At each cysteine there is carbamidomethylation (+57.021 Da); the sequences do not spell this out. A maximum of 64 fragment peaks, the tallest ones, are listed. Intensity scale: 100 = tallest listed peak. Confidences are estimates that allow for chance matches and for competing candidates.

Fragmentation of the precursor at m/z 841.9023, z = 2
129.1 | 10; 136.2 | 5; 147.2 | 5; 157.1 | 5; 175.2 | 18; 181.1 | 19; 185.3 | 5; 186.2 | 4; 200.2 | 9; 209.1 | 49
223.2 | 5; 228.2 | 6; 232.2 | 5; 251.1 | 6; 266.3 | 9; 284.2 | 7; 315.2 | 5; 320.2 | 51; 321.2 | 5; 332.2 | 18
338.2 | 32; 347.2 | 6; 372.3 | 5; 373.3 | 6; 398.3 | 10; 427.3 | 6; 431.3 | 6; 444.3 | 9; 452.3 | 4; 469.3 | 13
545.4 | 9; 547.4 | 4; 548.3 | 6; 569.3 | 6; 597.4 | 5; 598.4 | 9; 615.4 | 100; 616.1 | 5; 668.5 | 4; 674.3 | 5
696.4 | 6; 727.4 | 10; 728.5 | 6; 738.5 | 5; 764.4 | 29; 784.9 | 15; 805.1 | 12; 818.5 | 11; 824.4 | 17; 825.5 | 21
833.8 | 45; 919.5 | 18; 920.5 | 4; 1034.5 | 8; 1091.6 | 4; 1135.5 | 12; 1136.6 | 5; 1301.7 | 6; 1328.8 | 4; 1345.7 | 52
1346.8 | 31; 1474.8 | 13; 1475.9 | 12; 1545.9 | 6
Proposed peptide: HAEPLTDTGSETPTAR
Confidence in the match: 99%
Alternatives: none close
PTMs: none
Molecular formula: C69H111N21O28
Error: -0.4 ppm
Explained intensity: 56%
Bond coverage: 12 of 15
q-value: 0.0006
Residues whose order the peaks leave open: P4-L5, G9-S10, T14-A15
Fragment assignments: 157.1 y1-H2O+; 175.2 y1+; 181.1 a2+; 209.1 b2+; 228.2 y2-H2O+; 320.2 b3-H2O+; 338.2 b3+; 347.2 y3+; 427.3 y4-NH3+; 444.3 y4+; 545.4 y5+; 548.3 b5+; 674.3 y6+; 764.4 b7+; 818.5 y8+; 833.8 parent-NH3++; 919.5 y9+; 920.5 y9+ M+1; 1034.5 y10+; 1135.5 y11+; 1136.6 y11+ M+1; 1328.8 y13-NH3+; 1345.7 y13+; 1346.8 y13+ M+1; 1474.8 y14+; 1475.9 y14+ M+1; 1545.9 y15+

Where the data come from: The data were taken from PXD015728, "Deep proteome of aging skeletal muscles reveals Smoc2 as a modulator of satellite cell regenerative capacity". The sample material stems from Homo sapiens. Protease used: trypsin. The spectra were recorded on Orbitrap Fusion Lumos. Low-resolution MS/MS; allow 0.5 m/z on fragment masses.